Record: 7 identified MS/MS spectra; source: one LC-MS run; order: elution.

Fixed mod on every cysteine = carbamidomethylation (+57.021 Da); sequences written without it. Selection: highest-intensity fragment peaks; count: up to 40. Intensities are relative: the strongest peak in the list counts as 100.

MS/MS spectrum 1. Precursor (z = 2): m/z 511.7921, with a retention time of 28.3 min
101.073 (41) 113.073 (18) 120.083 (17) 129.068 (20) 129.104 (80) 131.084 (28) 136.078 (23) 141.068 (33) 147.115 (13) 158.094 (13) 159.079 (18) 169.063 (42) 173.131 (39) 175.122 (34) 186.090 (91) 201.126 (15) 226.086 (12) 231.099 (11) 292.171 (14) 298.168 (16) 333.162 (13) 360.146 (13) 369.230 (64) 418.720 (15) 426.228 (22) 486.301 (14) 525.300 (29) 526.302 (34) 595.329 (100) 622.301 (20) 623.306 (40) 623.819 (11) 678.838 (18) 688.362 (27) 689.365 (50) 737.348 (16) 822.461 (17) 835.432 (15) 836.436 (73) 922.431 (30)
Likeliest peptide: SLAQHPELK (confidence 0.90)
Marked peaks:
147.115: y1
173.131: a2
201.126: b2
486.301: y4
822.461: y7

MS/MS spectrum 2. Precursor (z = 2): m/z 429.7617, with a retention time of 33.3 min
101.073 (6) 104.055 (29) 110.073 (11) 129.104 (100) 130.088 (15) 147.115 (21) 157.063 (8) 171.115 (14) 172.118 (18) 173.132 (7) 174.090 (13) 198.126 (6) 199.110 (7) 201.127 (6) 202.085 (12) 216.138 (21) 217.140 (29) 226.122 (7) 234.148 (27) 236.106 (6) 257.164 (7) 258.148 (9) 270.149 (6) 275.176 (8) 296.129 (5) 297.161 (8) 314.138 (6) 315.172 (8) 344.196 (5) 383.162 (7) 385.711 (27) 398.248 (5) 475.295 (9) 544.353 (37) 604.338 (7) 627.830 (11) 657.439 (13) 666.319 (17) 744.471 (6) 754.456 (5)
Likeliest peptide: NSIIGVQK (confidence 0.99)
Marked peaks:
101.073: imm(Q)
129.104: y1-H2O
130.088: y1-NH3
147.115: y1
174.090: a2
202.085: b2
216.138: y4²⁺
257.164: y2-H2O
258.148: y2-NH3
275.176: y2
297.161: b3-H2O
315.172: b3
398.248: int(IGVQ)
544.353: y5
657.439: y6
744.471: y7

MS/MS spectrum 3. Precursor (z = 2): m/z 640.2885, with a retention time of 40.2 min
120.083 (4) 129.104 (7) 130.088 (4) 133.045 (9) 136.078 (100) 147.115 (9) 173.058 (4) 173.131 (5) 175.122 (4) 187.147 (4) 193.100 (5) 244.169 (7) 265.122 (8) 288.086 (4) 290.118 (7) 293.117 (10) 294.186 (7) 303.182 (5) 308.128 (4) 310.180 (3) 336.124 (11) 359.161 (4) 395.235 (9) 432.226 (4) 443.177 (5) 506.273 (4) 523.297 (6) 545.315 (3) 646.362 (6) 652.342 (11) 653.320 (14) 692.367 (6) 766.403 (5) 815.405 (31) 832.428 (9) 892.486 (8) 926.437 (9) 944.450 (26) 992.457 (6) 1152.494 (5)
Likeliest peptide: DGYEYEQTFK (confidence 0.99)
Marked peaks:
120.083: imm(F)
129.104: y1-H2O
130.088: y1-NH3
136.078: imm(Y)
147.115: y1
173.058: b2
265.122: int(YE-CO)
293.117: int(YE)
294.186: y2
308.128: a3
336.124: b3
359.161: int(EQT)
395.235: y3
506.273: y4-NH3
523.297: y4
652.342: y5
815.405: y6
926.437: y7-H2O
944.450: y7
Likely co-fragmented peptide: HGM(ox)TPIICCGETLEQR (3+, m/z 639.97): y1 175.122, y2 303.182, y3 432.226, b4 443.177, y4 545.315, y5 646.362, b6 653.320, b7 766.403, y7 832.428, y8 992.457, y9 1152.494

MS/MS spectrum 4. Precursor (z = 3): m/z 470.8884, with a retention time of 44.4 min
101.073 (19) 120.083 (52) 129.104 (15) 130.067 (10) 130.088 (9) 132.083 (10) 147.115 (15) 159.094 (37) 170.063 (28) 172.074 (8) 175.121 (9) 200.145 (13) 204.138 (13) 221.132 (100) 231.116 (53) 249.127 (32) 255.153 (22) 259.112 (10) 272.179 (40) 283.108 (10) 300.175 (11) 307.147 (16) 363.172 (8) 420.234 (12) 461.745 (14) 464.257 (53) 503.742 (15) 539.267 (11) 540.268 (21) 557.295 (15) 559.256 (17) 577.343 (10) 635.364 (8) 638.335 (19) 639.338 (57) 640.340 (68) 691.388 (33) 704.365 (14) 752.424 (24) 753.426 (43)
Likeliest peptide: EFQGNMFHLCK (confidence 0.99)
Marked peaks:
101.073: imm(Q)
120.083: imm(F)
129.104: y1-H2O
130.088: y1-NH3
147.115: y1
249.127: a2
259.112: b2-H2O
307.147: y2
420.234: y3
503.742: y8²⁺
540.268: y4-NH3
557.295: y4
559.256: y9-NH3²⁺
704.365: y5

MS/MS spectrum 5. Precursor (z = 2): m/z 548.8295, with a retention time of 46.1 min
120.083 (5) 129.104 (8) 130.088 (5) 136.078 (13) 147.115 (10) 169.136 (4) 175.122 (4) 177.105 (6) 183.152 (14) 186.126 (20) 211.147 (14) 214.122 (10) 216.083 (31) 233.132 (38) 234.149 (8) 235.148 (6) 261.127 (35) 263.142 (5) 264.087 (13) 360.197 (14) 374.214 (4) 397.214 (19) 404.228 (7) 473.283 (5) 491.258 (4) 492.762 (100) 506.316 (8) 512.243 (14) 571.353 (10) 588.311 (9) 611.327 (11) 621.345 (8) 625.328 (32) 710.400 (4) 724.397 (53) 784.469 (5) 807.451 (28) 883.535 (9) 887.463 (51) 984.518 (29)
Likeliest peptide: NVVNVPLVDK (confidence 0.90)
Marked peaks:
129.104: y1-H2O
130.088: y1-NH3
147.115: y1
186.126: a2
214.122: b2
571.353: y5
784.469: y7
883.535: y8

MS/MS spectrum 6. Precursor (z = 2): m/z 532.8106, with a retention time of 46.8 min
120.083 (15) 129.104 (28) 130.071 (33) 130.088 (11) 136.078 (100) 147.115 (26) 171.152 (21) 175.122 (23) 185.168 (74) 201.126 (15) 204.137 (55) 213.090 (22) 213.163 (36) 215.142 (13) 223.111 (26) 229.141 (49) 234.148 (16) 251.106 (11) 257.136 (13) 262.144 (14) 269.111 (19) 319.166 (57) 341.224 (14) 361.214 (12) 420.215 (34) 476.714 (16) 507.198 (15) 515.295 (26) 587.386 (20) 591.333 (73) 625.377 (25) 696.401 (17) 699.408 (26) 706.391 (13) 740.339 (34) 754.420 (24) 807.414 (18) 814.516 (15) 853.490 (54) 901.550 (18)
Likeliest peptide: YSNILLVDK (confidence 0.99)
Marked peaks:
129.104: y1-H2O
130.088: y1-NH3
136.078: imm(Y)
147.115: y1
223.111: a2
229.141: y4-NH3²⁺
251.106: b2
262.144: y2
341.224: int(NIL)
361.214: y3
587.386: y5
814.516: y7
901.550: y8

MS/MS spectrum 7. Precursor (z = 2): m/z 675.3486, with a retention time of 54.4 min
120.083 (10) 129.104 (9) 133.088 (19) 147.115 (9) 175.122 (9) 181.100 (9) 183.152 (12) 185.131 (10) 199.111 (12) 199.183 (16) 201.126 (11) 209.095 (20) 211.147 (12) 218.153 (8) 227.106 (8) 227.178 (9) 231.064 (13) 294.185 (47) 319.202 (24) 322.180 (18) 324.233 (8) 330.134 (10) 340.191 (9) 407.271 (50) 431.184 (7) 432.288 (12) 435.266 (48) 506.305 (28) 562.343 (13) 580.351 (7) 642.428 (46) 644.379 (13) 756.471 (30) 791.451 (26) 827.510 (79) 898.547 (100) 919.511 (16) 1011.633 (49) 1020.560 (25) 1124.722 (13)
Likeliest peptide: DDVTQFNELLR (confidence 0.90)
Marked peaks:
120.083: imm(F)
175.122: y1
231.064: b2
330.134: b3
431.184: b4
644.379: y5
791.451: y6
919.511: y7
1020.560: y8
Likely co-fragmented peptide: EPILAANPLLTAK (2+, m/z 675.91): y1 147.115, y2 218.153, b2 227.106, y3 319.202, b3 340.191, y4 432.288, y6 642.428, y7 756.471, y8 827.510, y9 898.547, y10 1011.633, y11 1124.722

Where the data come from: Recorded for this sample: material: bacterial cells; medium: meat simulation medium; time: exponential growth phase. The protease here was trypsin. Acquisition details: instrument Q Exactive HF-X, fragmentation HCD.